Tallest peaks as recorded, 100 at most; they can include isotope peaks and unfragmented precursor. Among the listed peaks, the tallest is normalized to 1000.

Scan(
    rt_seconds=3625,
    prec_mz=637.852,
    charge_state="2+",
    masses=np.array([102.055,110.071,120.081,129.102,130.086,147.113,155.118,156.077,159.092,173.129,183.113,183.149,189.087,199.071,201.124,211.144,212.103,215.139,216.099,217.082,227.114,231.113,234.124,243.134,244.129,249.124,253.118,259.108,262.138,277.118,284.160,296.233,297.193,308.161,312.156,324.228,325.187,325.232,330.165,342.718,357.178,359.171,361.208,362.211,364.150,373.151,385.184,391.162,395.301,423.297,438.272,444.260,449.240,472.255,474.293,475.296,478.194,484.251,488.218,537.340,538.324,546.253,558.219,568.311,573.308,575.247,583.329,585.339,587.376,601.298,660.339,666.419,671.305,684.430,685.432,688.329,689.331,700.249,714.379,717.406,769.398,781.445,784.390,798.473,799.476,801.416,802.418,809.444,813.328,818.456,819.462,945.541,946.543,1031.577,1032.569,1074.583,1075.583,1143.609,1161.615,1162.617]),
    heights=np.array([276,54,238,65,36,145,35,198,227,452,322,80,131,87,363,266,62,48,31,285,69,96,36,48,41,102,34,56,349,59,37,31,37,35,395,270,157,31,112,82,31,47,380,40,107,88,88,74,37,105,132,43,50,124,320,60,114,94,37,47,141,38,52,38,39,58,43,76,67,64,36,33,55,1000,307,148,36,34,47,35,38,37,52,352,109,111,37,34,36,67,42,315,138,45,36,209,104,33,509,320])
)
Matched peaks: 684.430 y6, 1161.615 y10, 173.129 a2, 312.156 b3-H2O, 361.208 y3, 201.124 b2, 798.473 y7, 262.138 y2, 183.113 b2-H2O, 474.293 y4, 1162.617 y10 isotope, 945.541 y8, 685.432 y6 isotope, 217.082 internal SE, 102.055 imm. E, 324.228 internal PLI, 211.144 internal PL, 120.081 imm. F, 1074.583 y9, 325.187 internal NPL, 688.329 b6, 147.113 y1, 538.324 internal PLIVD, 946.543 y8 isotope, 438.272 internal NPLI, 189.087 internal SE-CO, 472.255 internal FNPL, 478.194 internal SEFN, 330.165 b3, 801.416 b7, 799.476 y7 isotope, 364.150 internal SEF, 423.297 internal PLIV, 1075.583 y9 isotope, 249.124 internal EF-CO, 373.151 internal EFN-H2O, 199.071 internal SE-H2O, 342.718 y6++, 183.149 internal PL-CO, 391.162 internal EFN, 587.376 y5, 129.102 y1-H2O, 212.103 internal NP, 475.296 y4 isotope, 277.118 internal EF, 259.108 internal EF-H2O, 671.305 b6-NH3, 784.390 b7-NH3, 359.171 internal FNP, 244.129 y2-H2O, 362.211 y3 isotope, 781.445 y7-NH3, 488.218 internal EFNP, 802.418 b7 isotope, 689.331 b6 isotope, 660.339 a6, 130.086 y1-NH3, 1143.609 y10-H2O, 666.419 y6-H2O, 325.232 internal PLI isotope
Call: ISEFNPLIVDK 0.99
Modified residues: none | Elemental formula: C59H95N13O18 | Bonds covered: 10 of 10 | Observed mass: 1273.689 Da | Peptide ends: one end was not made by the enzyme | Order not fixed by the main ion series: none

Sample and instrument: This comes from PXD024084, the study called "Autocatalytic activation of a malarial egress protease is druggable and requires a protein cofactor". This one is from Plasmodium falciparum 3D7. For digestion, trypsin was used. Acquisition: HCD on Orbitrap Fusion Lumos.